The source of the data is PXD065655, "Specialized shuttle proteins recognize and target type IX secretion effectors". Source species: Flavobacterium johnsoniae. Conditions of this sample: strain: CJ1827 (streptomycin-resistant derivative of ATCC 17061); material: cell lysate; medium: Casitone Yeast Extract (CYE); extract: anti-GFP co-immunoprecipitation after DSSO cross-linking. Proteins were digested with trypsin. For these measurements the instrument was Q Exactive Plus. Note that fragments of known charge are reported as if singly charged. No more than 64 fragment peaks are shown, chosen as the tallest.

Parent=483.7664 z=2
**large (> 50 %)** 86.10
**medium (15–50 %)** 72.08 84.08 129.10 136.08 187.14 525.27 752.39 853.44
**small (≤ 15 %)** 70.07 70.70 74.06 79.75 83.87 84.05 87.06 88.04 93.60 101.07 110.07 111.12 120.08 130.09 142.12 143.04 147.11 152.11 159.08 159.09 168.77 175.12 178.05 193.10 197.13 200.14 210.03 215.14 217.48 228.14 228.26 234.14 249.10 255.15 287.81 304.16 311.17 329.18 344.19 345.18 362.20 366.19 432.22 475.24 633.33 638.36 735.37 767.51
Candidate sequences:
1. LTNLYQSK (confidence 99%)
PTMs: none
Elemental formula: C43H71N11O14
Precursor mass error: +0.1 ppm
Matched intensity: 70%
Cleavages seen: 7 of 7
Neutral mass: 965.518 Da
Matched peaks: 74.06 (imm. T), 84.05 (imm. Q-NH3), 84.08 (imm. K-NH3), 86.10 (imm. L/I), 87.06 (imm. N), 101.07 (imm. Q), 129.10 (y1-H2O), 130.09 (y1-NH3), 136.08 (imm. Y), 147.11 (y1), 187.14 (a2), 197.13 (b2-H2O), 200.14 (internal NL-CO), 215.14 (b2), 228.14 (internal NL), 234.14 (y2), 311.17 (b3-H2O), 329.18 (b3), 344.19 (y3-H2O), 345.18 (y3-NH3), 362.20 (y3), 525.27 (y4), 638.36 (y5), 735.37 (y6-NH3), 752.39 (y6), 853.44 (y7)